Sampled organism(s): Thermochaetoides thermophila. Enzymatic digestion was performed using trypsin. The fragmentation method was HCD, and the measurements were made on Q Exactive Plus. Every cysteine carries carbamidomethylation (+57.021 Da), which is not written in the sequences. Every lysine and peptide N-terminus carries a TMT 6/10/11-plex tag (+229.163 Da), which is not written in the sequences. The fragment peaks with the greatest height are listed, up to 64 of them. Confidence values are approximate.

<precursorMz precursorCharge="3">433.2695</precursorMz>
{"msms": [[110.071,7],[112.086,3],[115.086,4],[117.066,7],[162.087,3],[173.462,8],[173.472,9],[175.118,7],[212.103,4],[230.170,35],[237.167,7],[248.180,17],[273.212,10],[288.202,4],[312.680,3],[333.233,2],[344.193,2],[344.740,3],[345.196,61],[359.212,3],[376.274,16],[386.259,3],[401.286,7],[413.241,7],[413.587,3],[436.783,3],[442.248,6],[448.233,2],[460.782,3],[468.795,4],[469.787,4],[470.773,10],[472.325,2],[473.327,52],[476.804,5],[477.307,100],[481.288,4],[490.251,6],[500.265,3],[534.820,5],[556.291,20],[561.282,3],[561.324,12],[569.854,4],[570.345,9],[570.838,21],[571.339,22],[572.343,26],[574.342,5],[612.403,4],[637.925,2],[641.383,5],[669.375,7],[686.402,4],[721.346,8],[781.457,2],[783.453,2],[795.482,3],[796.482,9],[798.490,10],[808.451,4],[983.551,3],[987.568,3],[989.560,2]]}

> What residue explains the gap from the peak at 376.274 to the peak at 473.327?
Spacing 97.053 -> proline (P), residue mass 97.053.

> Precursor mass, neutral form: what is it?
1296.787 Da, where the mass equals 3 times (m/z − 1.00728).

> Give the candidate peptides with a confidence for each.
DPNLRPK [near certain, 99%]

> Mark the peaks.
112.086 (R-NH3 immonium); 212.103 (internal PN); 230.170 (whole tag); 237.167 (y2 2+); 345.196 (b1); 376.274 (y1); 413.241 (b5 2+); 442.248 (b2); 468.795 (y6-NH3 2+); 473.327 (y2); 477.307 (y6 2+); 481.288 (internal PNLR); 556.291 (b3); 612.403 (y3-NH3); 641.383 (a4); 669.375 (b4); 808.451 (b5-NH3)

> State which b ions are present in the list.
b1, b2, b3, b4 and b5.